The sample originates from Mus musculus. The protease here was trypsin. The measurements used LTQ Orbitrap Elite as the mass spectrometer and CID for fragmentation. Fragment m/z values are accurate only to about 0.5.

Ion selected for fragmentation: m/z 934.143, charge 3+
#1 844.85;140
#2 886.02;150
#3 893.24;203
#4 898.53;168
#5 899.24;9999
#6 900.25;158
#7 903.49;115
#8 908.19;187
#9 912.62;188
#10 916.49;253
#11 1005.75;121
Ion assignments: none
Top candidate: no confident match
Measured neutral mass: 2799.407 Da